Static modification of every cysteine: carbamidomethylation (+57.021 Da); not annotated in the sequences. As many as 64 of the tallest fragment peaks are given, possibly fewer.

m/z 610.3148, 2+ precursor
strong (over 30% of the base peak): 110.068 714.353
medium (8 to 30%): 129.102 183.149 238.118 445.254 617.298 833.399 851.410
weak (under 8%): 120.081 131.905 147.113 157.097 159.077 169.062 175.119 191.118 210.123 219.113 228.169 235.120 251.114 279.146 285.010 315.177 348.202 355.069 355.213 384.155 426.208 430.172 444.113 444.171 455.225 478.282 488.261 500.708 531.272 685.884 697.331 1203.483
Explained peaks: 129.102 VG-CO internal, 157.097 VG internal, 159.077 b2, 175.119 y1, 235.120 HP internal, 238.118 b3-H2O, 348.202 PIH internal, 426.208 y8++, 445.254 y4, 488.261 b5-H2O, 531.272 y10++, 617.298 y6, 697.331 y7-NH3, 714.353 y7, 833.399 y8-H2O, 851.410 y8
Ranking:
* GTPIHPGDNVGR (99%)
Calculated mass: 1218.6105 Da
Explained intensity: 66%
Cleavages seen: 6 of 11
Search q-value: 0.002

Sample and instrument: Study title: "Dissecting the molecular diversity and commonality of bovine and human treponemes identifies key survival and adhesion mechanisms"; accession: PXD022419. Experimental condition: material: cell pellet. Digestion was done with trypsin. Which instrument? Q Exactive.